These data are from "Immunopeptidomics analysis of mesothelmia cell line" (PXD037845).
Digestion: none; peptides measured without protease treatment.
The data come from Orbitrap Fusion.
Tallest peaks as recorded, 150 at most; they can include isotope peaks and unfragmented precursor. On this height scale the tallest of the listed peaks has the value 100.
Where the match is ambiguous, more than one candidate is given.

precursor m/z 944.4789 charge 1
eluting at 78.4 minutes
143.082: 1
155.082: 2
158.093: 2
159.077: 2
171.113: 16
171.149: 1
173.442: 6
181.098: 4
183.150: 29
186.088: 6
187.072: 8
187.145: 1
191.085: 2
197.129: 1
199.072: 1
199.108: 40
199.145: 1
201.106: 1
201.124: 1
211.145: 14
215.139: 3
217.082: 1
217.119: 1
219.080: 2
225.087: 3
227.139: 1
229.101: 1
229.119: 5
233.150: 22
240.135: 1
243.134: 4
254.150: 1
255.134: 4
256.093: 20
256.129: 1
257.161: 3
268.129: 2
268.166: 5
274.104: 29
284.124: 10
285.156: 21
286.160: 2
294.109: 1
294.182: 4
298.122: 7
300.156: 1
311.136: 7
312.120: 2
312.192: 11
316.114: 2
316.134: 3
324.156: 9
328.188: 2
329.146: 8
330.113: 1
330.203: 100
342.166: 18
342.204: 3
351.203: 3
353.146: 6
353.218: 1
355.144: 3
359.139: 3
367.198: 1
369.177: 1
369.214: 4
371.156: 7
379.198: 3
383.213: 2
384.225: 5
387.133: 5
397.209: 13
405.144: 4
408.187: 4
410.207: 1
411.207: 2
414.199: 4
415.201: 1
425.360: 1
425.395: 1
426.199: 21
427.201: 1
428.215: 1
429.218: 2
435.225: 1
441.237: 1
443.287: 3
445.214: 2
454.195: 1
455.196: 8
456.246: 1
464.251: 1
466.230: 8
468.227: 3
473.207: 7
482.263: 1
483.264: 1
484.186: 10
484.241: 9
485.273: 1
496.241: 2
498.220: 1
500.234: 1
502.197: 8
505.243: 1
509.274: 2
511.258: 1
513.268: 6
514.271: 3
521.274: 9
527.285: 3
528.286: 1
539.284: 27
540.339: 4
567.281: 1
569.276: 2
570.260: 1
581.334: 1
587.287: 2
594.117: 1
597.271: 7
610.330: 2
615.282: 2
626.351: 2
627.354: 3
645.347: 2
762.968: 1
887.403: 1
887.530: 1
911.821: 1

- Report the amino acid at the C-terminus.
  Leucine or isoleucine, L/I.

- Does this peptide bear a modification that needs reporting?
  No modification to report.

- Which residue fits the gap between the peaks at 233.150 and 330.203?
  It works out to 97.053, which fits proline (P) (residue mass 97.053).

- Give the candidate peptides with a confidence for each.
  GESMPIPTI (confidence 0.99)

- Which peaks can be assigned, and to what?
  159.077 a2+
187.072 b2+
215.139 y2-H2O+
233.150 y2+
274.104 b3+
298.122 internal SMP-H2O
312.192 y3-H2O+
316.134 internal SMP
330.203 y3+
387.133 b4-H2O+
405.144 b4+
429.218 internal SMPI
443.287 y4+
484.186 b5-H2O+
502.197 b5+
540.339 y5+
587.287 a6+
597.271 b6-H2O+
615.282 b6+

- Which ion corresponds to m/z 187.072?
  You are looking at b2+ at m/z 187.072, which corresponds to the first 2 residues (GE), charge 1+.

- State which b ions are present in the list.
  b2, b3, b4, b5 and b6.

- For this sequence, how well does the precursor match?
  Since the calculated m/z is 944.4757, the error works out to +3.3 ppm.

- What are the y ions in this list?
  y2, y3, y4 and y5.